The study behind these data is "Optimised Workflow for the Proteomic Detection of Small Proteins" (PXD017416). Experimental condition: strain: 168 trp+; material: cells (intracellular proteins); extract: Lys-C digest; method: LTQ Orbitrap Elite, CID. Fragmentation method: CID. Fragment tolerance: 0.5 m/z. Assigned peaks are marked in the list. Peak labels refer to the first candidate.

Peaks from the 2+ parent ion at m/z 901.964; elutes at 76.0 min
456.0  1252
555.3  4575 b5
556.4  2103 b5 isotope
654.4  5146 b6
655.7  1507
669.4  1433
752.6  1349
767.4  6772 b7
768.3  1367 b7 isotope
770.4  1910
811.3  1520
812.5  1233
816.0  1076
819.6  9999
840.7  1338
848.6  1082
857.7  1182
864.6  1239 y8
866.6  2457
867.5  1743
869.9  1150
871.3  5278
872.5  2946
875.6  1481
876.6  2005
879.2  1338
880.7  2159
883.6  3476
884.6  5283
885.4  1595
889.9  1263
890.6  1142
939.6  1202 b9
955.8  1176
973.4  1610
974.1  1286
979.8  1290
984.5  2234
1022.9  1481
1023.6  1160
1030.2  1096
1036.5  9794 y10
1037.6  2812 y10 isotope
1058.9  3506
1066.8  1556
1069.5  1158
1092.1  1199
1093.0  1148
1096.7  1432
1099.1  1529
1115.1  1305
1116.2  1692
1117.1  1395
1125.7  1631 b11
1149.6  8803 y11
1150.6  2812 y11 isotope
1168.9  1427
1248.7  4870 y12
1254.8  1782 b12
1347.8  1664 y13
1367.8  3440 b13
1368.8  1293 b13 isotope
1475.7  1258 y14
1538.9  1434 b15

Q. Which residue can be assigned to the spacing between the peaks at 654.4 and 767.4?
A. For a gap of 113.0, the match is leucine or isoleucine (L/I), with residue mass 113.1.

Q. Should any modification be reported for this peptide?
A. No, none.

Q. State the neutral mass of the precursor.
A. (m/z − 1.00728) × 2 = 1801.913 Da.

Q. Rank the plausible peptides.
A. DVLQVVIGDGEEIGNVF, 99%